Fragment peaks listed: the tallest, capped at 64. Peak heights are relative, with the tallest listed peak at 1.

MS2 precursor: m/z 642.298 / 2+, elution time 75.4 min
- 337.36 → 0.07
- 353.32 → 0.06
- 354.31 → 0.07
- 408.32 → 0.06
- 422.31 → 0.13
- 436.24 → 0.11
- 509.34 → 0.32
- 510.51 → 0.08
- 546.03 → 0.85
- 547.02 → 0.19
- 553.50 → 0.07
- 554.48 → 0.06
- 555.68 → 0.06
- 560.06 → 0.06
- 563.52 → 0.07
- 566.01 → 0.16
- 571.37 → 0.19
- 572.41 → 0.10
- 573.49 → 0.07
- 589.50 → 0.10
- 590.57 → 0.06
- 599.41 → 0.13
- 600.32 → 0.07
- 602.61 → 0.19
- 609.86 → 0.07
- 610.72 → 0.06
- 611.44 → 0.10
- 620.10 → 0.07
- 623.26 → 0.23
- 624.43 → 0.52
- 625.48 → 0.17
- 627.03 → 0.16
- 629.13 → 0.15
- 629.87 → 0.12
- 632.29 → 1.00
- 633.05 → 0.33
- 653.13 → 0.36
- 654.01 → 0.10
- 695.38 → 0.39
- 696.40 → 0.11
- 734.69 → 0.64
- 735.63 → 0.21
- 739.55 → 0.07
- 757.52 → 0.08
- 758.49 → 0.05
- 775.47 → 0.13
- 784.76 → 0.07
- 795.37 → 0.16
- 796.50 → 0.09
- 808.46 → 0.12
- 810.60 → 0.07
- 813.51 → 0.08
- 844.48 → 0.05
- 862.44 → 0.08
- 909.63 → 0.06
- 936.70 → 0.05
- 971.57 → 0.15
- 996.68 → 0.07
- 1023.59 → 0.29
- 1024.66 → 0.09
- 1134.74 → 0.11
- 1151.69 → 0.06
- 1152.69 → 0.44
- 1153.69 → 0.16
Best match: GTESTLWSC[+71.0371]TK
Assignment confidence: likely, 75%
Precursor neutral mass: 1282.581 Da
Annotated peaks: 422.31 is y3 | 509.34 is y4 | 510.51 is y4 13C | 563.52 is y9²⁺ | 571.37 is b6-H2O | 589.50 is b6 | 695.38 is y5 | 696.40 is y5 13C | 757.52 is b7-H2O | 775.47 is b7 | 808.46 is y6 | 844.48 is b8-H2O | 862.44 is b8 | 909.63 is y7 | 996.68 is y8

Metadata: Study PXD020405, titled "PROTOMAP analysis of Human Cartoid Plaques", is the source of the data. Sample species: Homo sapiens. The sample: material: carotid atherosclerotic plaque tissue; clinical group: carotid atherosclerosis; method: SDS-PAGE in-gel tryptic digest, label-free LC-MS/MS; fraction: gel band 9. Proteins were cut into peptides with trypsin. MS2 fragmentation method: CID. Fragment masses are of low resolution, good to about 0.5 m/z.